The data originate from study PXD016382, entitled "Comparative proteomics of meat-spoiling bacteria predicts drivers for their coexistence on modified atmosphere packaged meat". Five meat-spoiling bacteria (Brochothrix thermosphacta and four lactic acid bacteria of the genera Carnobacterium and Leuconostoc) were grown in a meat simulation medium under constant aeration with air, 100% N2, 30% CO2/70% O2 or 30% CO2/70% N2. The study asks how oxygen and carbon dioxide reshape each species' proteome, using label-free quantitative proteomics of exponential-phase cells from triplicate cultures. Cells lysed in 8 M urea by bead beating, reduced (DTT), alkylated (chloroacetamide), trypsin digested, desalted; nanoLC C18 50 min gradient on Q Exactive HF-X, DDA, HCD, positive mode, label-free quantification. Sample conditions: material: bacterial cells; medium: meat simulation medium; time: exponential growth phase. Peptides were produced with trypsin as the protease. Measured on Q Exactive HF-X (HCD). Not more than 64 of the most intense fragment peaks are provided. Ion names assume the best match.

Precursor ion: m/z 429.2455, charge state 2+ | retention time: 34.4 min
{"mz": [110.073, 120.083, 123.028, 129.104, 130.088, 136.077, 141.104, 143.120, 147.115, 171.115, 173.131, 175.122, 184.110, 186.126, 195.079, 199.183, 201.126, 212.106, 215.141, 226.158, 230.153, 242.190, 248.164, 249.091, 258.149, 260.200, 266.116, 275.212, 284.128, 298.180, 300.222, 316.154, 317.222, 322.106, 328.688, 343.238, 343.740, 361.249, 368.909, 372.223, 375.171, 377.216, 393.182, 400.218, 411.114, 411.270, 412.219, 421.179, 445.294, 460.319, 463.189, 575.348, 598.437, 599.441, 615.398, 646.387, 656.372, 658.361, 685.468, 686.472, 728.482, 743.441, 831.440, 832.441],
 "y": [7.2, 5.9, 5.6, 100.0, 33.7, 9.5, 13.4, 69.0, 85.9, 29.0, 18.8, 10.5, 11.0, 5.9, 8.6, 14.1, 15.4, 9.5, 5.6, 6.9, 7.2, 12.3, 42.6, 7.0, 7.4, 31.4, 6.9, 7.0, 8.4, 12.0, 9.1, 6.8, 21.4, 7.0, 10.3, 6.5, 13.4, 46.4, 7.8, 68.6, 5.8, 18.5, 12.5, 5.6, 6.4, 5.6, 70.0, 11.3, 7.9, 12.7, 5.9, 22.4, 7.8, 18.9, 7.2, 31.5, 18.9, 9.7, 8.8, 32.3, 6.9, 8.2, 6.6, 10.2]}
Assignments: y1-H2O at 129.10; y1-NH3 at 130.09; y1 at 147.12; a2 at 184.11; b2-NH3 at 195.08; b2 at 212.11; y2-H2O at 230.15; y2 at 248.16; b3-NH3 at 266.12; int. PAD at 284.13; y3-H2O at 343.24; y3 at 361.25; y7^2+ at 372.22; y4 at 460.32; y5 at 575.35; y6 at 646.39; y7 at 743.44
Rank 1: NPADVLTK - firm
Calculated mass: 856.4654 Da | Precursor error: +12.8 ppm | Matched intensity: 44% | Backbone bonds with an ion: 7 of 7 | Source protein: 30S ribosomal protein S1 (rpsA, A0AB35G0T7) | Residues: 236-243 | Species: Leuconostoc gelidum | Precursor neutral mass: 856.476 Da | Stretches of unproven order: none